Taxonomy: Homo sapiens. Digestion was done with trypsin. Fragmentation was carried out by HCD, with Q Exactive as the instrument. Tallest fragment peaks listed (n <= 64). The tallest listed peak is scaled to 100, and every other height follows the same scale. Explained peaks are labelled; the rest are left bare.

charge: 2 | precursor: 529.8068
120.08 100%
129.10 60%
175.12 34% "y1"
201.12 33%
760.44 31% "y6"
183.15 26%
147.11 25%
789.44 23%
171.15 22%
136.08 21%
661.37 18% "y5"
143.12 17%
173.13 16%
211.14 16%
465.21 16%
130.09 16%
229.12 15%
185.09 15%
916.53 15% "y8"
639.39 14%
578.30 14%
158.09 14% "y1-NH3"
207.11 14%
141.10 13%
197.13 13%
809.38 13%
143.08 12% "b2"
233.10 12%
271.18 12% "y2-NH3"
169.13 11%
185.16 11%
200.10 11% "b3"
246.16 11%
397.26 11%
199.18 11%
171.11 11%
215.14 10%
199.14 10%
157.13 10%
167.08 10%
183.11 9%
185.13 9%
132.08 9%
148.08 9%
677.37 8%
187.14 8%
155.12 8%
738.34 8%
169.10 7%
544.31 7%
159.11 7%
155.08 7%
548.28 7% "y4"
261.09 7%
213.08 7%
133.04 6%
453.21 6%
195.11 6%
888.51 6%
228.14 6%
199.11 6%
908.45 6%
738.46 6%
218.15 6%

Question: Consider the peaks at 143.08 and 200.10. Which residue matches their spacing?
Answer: Measured gap 57.02 versus residue mass 57.02: a match to glycine (G).

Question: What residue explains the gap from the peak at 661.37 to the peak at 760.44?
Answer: Delta = 99.07; match: valine (V) (residue mass 99.07).

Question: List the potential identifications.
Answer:
1. AAGVVLEMIR (almost certain, 99%)

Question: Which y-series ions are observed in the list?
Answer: y1, y4, y5, y6 and y8.